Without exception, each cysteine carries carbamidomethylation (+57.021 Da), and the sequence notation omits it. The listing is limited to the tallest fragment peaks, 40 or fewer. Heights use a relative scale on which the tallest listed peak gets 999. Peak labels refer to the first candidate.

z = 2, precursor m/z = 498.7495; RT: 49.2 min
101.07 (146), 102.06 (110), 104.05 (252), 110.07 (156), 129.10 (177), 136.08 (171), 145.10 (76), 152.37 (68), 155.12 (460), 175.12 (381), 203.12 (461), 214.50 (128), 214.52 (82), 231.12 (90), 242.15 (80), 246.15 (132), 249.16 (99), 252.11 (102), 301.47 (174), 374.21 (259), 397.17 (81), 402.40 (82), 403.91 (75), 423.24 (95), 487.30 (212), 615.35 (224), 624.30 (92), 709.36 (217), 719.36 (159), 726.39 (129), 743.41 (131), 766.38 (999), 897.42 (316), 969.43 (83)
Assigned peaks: 175.12 y1 +R, 423.24 y3 +TF, 709.36 y6 +SAQ, 766.38 y7 +G, 897.42 y8 +M, 231.12 b2 +VM, 203.12 a2, 101.07 imm. Q, 104.05 imm. M
Candidate peptides: {"VMGSAQTFR": "almost certain"}
Chemical formula: C42H69N13O13S
Error: -1.4 ppm
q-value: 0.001
Neutral mass: 995.484 Da

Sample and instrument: The sample is from Sus scrofa domesticus. Digest: trypsin. Run on Q Exactive HF, fragmented with HCD.